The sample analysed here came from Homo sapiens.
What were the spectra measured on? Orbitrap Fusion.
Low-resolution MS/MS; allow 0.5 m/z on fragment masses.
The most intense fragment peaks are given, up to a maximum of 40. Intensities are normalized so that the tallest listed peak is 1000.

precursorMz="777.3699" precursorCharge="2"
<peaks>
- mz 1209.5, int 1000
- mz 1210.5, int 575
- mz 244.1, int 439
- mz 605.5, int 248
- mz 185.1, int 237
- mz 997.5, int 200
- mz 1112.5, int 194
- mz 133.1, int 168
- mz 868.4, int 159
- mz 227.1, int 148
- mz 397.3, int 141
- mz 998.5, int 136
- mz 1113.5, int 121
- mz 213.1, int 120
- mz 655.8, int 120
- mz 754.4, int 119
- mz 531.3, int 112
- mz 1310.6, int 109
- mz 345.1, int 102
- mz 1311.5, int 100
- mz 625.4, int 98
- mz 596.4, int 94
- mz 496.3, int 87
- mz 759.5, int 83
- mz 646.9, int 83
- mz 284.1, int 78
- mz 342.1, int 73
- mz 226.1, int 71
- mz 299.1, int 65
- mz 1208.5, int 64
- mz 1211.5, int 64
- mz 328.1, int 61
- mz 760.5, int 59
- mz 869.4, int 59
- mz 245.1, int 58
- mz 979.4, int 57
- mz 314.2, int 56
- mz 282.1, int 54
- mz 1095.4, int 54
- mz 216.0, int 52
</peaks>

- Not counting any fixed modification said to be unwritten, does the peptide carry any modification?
  Yes, namely a heavy SILAC label on R13.

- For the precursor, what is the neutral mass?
  1552.725 Da, i.e. (m/z − 1.00728) × 2.

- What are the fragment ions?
  y1 +R(+10.01) at 185.1, y2 +V at 284.1, y3 +I at 397.3, y4 +V at 496.3, y5 +E at 625.4, y6 +E at 754.4, y7 +N at 868.4, y8 +E at 997.5, y9 +D at 1112.5, y10 +P at 1209.5, y10(2+) at 605.5, y11 +T at 1310.6, y11(2+) at 655.8, b2 +DQ at 244.1, b3 +T at 345.1, y8-H2O at 979.4, y9-NH3 at 1095.4, y10-H2O(2+) at 596.4, y11-H2O(2+) at 646.9, b2-H2O at 226.1, b2-NH3 at 227.1, b3-NH3 at 328.1, a2 at 216.0, y7 M+1 at 869.4, y8 M+1 at 998.5, y9 M+1 at 1113.5, y10 M+1 at 1210.5, y11 M+1 at 1311.5

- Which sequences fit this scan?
  DQTPDENEEVIVR(+10.01)
Probability correct: 99%

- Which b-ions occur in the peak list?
  b2 and b3.

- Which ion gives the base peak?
  The peak at m/z 1209.5 is assigned to y10, which represents the last 10 residues (PDENEEVIVR), charge 1+.

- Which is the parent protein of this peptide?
  Insulin-like growth factor 2 mRNA-binding protein 2 (IGF2BP2, Q9Y6M1), residues 548 to 560.